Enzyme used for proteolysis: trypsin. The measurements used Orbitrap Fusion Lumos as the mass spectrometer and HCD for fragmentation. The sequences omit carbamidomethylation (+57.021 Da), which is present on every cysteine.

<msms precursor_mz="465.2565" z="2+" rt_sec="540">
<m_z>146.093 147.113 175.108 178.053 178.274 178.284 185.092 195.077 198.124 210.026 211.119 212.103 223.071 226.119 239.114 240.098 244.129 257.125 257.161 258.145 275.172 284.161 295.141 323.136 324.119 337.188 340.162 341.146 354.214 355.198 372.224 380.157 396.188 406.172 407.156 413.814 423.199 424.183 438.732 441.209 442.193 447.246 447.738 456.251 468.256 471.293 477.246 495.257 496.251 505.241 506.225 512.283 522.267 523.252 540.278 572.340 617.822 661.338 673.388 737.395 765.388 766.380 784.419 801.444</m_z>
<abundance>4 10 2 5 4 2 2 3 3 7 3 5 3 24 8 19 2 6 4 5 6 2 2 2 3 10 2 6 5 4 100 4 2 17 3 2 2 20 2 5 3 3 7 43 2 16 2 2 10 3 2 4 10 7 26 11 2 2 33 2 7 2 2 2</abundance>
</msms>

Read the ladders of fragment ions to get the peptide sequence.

For the precursor at m/z 465.2565 in charge state 2+, the neutral mass is 928.498 Da.

y-ion series, C-terminus onward, starting at 19.018 (water plus a proton):
y1 147.113: +128.095 = K
y2 275.172: +128.059 = Q
y3 372.224: +97.052 = P
y4 471.293: +99.069 = V
y5 572.340: +101.047 = T
y6 673.388: +101.048 = T
y7 801.444: +128.056 = Q
The last y ion falls 128.06 short of MH+, which corresponds to Q

The peptide assignment is QQTTVPQK, for which the calculated mass is 928.498 Da.

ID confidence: 99%
Assigned peaks: y1 147.113 | internal-PQ-CO 198.124 | internal-PQ 226.119 | b2-H2O 239.114 | b2-NH3 240.098 | b2 257.125 | y2-H2O 257.161 | y2-NH3 258.145 | y2 275.172 | b3-H2O 340.162 | b3-NH3 341.146 | y3-H2O 354.214 | y3-NH3 355.198 | y3 372.224 | b4-H2O 441.209 | b4-NH3 442.193 | p-H2O 2+ 456.251 | y4 471.293 | b5-H2O 540.278 | y5 572.340 | y6 673.388 | b7-H2O 765.388 | b7-NH3 766.380 | y7-NH3 784.419 | y7 801.444